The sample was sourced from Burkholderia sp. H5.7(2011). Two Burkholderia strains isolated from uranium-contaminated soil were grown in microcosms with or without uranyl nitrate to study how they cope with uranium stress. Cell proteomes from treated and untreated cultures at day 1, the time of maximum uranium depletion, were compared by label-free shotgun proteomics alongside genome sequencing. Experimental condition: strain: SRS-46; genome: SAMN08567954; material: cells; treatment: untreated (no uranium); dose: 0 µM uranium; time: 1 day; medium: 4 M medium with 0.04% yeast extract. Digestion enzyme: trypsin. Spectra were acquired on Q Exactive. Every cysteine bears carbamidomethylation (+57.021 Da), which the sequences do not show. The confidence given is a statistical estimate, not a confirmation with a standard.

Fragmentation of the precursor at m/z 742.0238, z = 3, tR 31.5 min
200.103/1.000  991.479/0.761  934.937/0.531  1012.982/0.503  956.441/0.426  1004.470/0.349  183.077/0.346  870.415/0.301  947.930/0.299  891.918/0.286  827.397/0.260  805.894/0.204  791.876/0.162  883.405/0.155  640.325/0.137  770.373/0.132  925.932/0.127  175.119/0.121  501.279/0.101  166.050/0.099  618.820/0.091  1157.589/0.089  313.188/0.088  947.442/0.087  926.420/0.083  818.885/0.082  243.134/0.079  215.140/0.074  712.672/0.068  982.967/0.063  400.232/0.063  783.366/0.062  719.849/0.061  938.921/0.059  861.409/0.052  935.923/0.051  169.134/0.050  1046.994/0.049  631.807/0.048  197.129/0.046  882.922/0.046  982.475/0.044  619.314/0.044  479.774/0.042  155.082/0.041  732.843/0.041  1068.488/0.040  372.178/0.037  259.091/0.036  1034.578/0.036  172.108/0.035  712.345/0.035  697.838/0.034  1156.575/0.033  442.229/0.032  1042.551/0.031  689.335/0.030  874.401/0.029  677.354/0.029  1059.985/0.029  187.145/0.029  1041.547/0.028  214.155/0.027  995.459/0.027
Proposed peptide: AQIEEATSDYDREK(+43.01)LQER
How sure: about even
Neutral mass: 2223.050 Da
What each peak is:
mz,ion
172.108,a(2)
175.119,y(1)
183.077,b(2)-NH3
200.103,b(2)
215.140,int IE-CO
243.134,int IE
259.091,int EE
313.188,b(3)
372.178,int IEE
442.229,b(4)
501.279,y(7)++
631.807,y(9)-NH3++
640.325,y(9)++
697.838,y(10)++
732.843,y(11)-NH3++
783.366,y(12)-NH3++
791.876,y(12)++
818.885,y(13)-NH3++
827.397,y(13)++
883.405,y(14)-NH3++
891.918,y(14)++
947.442,y(15)-H2O++
947.930,y(15)-NH3++
956.441,y(15)++
1004.470,y(16)-NH3++
1012.982,y(16)++
1068.488,y(17)-NH3++